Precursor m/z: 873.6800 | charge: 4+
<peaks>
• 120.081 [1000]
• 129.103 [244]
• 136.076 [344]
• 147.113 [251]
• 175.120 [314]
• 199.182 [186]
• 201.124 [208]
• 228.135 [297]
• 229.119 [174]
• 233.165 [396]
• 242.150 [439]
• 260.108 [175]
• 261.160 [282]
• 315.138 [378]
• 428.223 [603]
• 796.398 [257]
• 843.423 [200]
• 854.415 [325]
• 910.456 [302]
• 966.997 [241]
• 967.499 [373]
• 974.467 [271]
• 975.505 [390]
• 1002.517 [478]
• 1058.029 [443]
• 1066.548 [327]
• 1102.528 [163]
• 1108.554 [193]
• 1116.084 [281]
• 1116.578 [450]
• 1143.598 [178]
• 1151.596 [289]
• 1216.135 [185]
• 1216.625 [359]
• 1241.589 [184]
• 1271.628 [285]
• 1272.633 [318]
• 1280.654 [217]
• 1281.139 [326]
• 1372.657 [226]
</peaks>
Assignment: MALIQ[Deamidated]MGSVEEAVQALIDLHNHDLGENHHLR
Estimated confidence: 0.55
Not ruled out: MALIQMGSVEEAVQALIDLHNHDLGENHHLR isolated at M+1 (confidence 0.35)
Protein match: Polypyrimidine tract-binding protein 1 (PTBP1, P26599)
Location: 519-549
Species: Homo sapiens
Measured neutral mass: 3490.691 Da
Ion assignments (top candidate): 175.12 y1 | 796.40 y13^2+ | 910.46 y15^2+ | 967.00 y16^2+ | 967.50 y16^2+ isotope | 975.51 y8 | 1002.52 y17^2+ | 1058.03 y18-17^2+ | 1066.55 y18^2+ | 1116.08 y19^2+ | 1116.58 y19^2+ isotope | 1151.60 y20^2+ | 1216.14 y21^2+ | 1271.63 y22-18^2+ | 1280.65 y22^2+

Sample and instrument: Taxon: Homo sapiens. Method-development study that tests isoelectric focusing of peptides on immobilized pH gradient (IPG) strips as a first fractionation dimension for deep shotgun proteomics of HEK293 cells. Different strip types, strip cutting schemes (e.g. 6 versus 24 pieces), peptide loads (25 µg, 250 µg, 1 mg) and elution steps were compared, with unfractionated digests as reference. The sample: run type: fraction series; strain: HEK293; material: cells; dose: 250 µg peptide; fraction: 04. Proteolytic enzyme: trypsin. Method used for fragmentation: HCD.